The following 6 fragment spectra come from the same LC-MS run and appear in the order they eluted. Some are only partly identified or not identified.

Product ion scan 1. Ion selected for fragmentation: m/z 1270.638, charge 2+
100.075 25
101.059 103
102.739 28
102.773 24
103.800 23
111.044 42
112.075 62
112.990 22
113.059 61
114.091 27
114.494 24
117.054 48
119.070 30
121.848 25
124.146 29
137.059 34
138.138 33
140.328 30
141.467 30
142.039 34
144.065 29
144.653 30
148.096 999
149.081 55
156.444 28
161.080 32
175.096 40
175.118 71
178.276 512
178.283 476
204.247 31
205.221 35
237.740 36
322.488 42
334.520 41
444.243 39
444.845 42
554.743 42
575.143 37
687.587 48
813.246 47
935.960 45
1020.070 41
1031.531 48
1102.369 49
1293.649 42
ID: not identified

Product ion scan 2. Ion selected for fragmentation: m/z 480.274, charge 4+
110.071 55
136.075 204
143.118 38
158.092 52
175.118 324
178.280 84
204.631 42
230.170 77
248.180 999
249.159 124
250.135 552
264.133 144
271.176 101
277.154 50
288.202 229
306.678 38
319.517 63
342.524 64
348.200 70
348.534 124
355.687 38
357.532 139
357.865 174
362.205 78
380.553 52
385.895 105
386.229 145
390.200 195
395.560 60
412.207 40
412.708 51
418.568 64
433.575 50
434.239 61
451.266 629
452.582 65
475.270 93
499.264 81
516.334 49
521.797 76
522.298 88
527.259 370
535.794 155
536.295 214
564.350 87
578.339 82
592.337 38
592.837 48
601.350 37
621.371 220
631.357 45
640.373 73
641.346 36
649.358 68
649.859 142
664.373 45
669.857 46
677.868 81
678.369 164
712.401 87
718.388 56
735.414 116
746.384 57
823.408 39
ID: not identified

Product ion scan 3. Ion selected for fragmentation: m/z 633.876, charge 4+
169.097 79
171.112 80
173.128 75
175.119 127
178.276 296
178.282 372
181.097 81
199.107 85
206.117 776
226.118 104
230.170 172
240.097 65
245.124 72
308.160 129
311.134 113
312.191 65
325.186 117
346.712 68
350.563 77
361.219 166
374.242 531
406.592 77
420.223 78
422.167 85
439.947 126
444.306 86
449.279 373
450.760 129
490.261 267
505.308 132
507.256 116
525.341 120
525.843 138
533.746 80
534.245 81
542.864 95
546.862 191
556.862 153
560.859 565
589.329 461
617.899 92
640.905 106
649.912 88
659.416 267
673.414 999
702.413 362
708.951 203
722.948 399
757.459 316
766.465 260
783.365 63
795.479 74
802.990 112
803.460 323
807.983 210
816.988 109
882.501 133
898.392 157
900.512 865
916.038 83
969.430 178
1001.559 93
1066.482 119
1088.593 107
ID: [+229.1629]-YTK[+42.0106]K[+229.1629]VPQVSTPTLVEVSR - 0.99
Fragment assignments:
y_1	175.119
y_3	361.219
y_4	490.261
y_5	589.329
y_6	702.413
y_7	803.460
y_8	900.512
y_8++	450.760
y_9	1001.559
y_10	1088.593
b_5++	560.859
b_5+++	374.242
b_6+++	406.592
b_7++	673.414
b_7+++	449.279
b_8++	722.948
b_9++	766.465
b_10++	816.988
b_12++	916.038
y_2-NH3	245.124
y_8-H2O	882.501
b_9-H2O++	757.459
b_10-H2O++	807.983
TP-CO internal	171.112
TP-H2O internal	181.097
TP internal	199.107
PQ internal	226.118
PTL internal	312.191
VPQ internal	325.186
cleaved tag	230.170

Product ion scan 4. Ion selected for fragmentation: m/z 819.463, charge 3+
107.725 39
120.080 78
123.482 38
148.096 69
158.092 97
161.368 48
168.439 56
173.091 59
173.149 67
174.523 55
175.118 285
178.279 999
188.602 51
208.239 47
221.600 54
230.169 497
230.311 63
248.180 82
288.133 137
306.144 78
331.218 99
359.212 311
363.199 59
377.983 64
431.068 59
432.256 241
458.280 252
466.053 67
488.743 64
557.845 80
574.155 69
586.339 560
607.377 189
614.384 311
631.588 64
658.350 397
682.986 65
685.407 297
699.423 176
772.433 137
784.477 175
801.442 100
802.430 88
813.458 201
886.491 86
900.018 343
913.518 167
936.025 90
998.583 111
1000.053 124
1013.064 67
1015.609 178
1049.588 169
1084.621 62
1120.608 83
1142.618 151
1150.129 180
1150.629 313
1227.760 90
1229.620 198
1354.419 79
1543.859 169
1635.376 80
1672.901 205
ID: unidentified

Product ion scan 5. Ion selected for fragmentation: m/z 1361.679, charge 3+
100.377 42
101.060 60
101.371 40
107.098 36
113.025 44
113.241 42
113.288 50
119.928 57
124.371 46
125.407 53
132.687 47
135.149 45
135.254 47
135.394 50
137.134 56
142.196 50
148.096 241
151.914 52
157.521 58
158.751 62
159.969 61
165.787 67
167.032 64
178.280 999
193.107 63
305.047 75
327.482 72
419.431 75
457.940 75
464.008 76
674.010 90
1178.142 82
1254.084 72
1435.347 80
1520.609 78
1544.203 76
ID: none found

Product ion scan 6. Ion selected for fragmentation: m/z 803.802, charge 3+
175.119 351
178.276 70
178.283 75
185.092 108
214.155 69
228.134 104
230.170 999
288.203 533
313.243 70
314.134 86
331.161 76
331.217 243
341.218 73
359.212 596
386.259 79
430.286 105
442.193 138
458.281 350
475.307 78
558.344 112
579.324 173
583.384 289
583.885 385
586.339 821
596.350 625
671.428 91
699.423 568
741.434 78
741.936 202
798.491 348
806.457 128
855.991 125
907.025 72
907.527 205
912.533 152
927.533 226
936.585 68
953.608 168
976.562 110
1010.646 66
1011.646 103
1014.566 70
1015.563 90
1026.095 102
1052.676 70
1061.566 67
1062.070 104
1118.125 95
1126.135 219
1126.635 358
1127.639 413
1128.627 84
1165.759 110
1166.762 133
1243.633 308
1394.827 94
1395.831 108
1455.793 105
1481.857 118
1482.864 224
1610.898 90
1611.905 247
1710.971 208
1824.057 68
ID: [+229.1629]-EVQLVAQSVQRRLDAAAK[+42.0106]R - 0.90
Fragment assignments:
y_1	175.119
y_14	1611.905
y_14++	806.457
y_15	1710.971
y_15++	855.991
y_16	1824.057
y_16++	912.533
y_17++	976.562
y_18++	1026.095
b_1	359.212
b_2	458.281
b_3	586.339
b_4	699.423
b_5	798.491
a_1	331.217
a_2	430.286
a_4	671.428
VQL internal	341.218
cleaved tag	230.170

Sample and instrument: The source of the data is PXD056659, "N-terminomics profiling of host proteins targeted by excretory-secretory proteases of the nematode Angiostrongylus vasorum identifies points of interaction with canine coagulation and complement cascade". The study's record names Canis lupus familiaris and Angiostrongylus vasorum. The study asks which canine blood proteins are cleaved by excretory/secretory proteins (ESP, containing proteases) of the nematode Angiostrongylus vasorum. Plasma and serum from 5 healthy dogs were incubated with ESP or PBS. N-terminal peptides were enriched by TAILS with TMT10plex labelling, so each run holds all 10 samples of one material, injected in technical triplicate. Recorded for this sample: material: plasma (citrate); health: healthy; tmt channels: Angiostrongylus vasorum ESP-treated and PBS control, 5 dogs each; extract: post-polymer N-terminal peptides (TAILS). The peptides result from digestion with trypsin. Peptides were fragmented with HCD and the spectra were recorded on Orbitrap Fusion Lumos.